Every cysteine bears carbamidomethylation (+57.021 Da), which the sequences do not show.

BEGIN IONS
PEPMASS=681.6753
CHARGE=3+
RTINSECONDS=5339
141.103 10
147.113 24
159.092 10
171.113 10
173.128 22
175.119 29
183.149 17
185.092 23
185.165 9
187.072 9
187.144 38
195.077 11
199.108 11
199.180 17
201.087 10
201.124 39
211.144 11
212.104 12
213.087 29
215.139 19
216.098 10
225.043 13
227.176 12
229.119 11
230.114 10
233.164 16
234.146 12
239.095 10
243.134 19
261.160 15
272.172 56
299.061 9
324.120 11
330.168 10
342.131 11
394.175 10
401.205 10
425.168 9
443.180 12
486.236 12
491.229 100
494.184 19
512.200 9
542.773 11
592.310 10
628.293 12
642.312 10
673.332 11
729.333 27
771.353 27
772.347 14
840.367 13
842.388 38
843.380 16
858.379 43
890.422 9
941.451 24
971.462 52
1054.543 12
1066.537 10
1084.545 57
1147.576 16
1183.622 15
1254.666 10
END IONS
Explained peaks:
147.113: y1
171.113: int AV
173.128: int SL-28
199.180: int LL-28
201.087: int EA
201.124: int SL
212.104: b2-18
213.087: b2-17
215.139: int LE-28
227.176: int LL
230.114: b2
234.146: y2
243.134: int LE
330.168: int SLE
342.131: b3-17
394.175: y3
401.205: int SLEA
443.180: b4-17
486.236: y8^2
491.229: y4
542.773: y9^2
592.310: y10^2
628.293: y5
642.312: b6-18
729.333: y6
771.353: b7-18
772.347: b7-17
840.367: y7-18
842.388: b8-18
843.380: b8-17
858.379: y7
941.451: b9-18
971.462: y8
1054.543: b10-18
1066.537: y9-18
1084.545: y9
1183.622: y10
1254.666: y11
Assignment: QTETSLEAVLLETHPCSK
Reliability: very strong, 99%
Could also be: none in contention
Chemical formula: C86H143N23O32S; Calculated mass: 2041.9990 Da; Precursor error: +2.5 ppm; Backbone bonds with an ion: 12 of 17; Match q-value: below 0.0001; Protein: Proteasome assembly chaperone 1 (Psmg1, Q9JK23); Residues: 54-71; Taxon: Mus musculus; Order not fixed by the main ion series: Q1-T2, E3-E7

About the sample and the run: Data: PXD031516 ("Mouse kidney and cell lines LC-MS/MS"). Species sampled: Mus musculus. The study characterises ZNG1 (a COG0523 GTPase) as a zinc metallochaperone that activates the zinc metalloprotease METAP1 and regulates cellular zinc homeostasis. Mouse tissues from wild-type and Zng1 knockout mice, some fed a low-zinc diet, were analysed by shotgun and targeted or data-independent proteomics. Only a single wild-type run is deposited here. Experimental condition: genotype: wild type. The enzyme used for digestion was trypsin. Fragmentation by HCD.